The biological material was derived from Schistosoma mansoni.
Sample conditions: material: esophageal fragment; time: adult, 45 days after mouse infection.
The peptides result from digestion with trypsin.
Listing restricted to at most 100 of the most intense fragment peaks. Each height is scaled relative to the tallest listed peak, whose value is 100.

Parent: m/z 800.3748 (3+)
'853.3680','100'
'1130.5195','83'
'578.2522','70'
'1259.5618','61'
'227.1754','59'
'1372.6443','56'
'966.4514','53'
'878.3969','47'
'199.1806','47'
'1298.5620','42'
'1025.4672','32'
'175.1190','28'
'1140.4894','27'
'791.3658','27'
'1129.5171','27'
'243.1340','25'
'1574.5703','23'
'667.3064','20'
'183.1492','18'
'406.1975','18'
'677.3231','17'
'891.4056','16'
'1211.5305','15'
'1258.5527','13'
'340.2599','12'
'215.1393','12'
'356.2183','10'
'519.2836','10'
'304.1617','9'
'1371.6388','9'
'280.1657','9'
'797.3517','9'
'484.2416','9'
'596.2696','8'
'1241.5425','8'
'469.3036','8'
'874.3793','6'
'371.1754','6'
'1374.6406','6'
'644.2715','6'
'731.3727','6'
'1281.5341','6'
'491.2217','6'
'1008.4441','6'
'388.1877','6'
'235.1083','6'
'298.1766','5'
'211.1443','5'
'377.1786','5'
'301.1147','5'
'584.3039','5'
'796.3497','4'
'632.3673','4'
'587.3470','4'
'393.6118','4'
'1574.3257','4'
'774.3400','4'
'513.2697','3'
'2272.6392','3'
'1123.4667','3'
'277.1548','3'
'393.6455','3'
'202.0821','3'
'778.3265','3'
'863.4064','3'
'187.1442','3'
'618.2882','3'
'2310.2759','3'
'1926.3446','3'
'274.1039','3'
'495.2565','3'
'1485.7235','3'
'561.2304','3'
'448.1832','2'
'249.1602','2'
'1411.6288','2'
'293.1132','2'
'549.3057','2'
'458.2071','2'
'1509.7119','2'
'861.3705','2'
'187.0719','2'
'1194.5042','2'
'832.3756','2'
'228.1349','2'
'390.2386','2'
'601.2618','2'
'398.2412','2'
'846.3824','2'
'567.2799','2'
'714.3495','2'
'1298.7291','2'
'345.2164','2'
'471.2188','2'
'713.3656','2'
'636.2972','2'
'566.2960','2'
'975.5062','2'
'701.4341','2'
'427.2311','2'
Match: LGINDAFC(+57.02)PLSADFSNVSNSDR (prob. 90%)
Modified residues: carbamidomethylation on C8 | Formula: C101H155N29O37S | Theoretical neutral mass: 2398.0859 Da | Matched intensity: 35% | Backbone bonds with an ion: 16 of 21 | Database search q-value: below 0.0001 | Neutral mass: 2398.103 Da | Order taken from the database: L1-N4, P9-L10, S20-D21
Matched peaks: y1 at 175.1190; int(SAD) at 274.1039; int(PLS-18) at 280.1657; int(PLS) at 298.1766; int(NDA) at 301.1147; int(C(+57.02)PL) at 371.1754; y3 at 377.1786; b4 at 398.2412; int(NDAF) at 448.1832; int(C(+57.02)PLS) at 458.2071; int(PLSAD) at 484.2416; y4 at 491.2217; b5-18 at 495.2565; b5 at 513.2697; y5-17 at 561.2304; b6-18 at 566.2960; b6-17 at 567.2799; y5 at 578.2522; b6 at 584.3039; y6 at 677.3231; b7-18 at 713.3656; b7-17 at 714.3495; b7 at 731.3727; y7-17 at 774.3400; y7 at 791.3658; y8-17 at 861.3705; a8 at 863.4064; b8-17 at 874.3793; y8 at 878.3969; b8 at 891.4056; y9-17 at 1008.4441; y9 at 1025.4672; y10-17 at 1123.4667; y10 at 1140.4894; y11-17 at 1194.5042; y11 at 1211.5305; y12-17 at 1281.5341; y12 at 1298.5620; b13 at 1374.6406
Apparently also in the isolation window: LLLEYLGEAYEER, 2+, precursor 799.41. Ions: b2 at 227.1754; y2 at 304.1617; b3 at 340.2599; b4 at 469.3036; y4 at 596.2696; b5 at 632.3673; y5 at 667.3064; y6 at 796.3497; y7 at 853.3680; y8 at 966.4514; y9 at 1129.5171; y10 at 1258.5527; y11 at 1371.6388